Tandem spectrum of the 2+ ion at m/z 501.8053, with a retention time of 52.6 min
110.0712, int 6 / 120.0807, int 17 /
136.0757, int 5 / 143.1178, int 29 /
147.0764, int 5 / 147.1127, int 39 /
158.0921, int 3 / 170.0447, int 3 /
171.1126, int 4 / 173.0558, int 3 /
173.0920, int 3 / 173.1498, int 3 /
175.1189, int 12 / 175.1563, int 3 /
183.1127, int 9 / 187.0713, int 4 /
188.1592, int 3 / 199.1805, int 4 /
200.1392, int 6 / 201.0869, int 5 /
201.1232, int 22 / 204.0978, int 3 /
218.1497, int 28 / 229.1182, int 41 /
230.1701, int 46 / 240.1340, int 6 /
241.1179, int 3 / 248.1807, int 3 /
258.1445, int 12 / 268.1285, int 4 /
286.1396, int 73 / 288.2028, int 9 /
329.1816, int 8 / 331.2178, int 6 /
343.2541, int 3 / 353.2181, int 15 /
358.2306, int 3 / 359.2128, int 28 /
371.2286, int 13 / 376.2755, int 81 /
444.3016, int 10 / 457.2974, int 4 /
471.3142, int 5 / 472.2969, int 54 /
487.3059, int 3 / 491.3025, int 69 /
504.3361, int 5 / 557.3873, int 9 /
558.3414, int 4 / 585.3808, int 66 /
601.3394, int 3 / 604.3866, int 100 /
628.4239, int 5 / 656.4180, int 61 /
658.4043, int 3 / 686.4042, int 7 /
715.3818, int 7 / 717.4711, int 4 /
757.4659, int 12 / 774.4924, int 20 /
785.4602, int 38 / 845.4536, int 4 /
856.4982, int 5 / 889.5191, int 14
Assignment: IDGIIDK[+229.1629], confident, 98%
Mods: a TMT 6/10/11-plex tag on K7; Mass error: +0.0 ppm; Backbone bonds with an ion: 6 of 6; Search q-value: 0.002; Precursor neutral mass: 1001.596 Da; Stretches of unproven order: none
Fragment assignments: y3 at 604.3866 | y1 at 376.2755 | b3 at 286.1396 | y2 at 491.3025 | cleaved tag at 230.1701 | b2 at 229.1182 | GI-28 internal at 143.1178 | a2 at 201.1232 | y5 at 774.4924 | y6 at 889.5191 | y5-17 at 757.4659 | a3 at 258.1445 | y4 at 717.4711 | GI internal at 171.1126 | b3-18 at 268.1285 | DG internal at 173.0558

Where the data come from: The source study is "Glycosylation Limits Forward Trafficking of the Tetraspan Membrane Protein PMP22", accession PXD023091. Source species: Homo sapiens. The peptides come from proteins digested with trypsin. Fragmentation = HCD.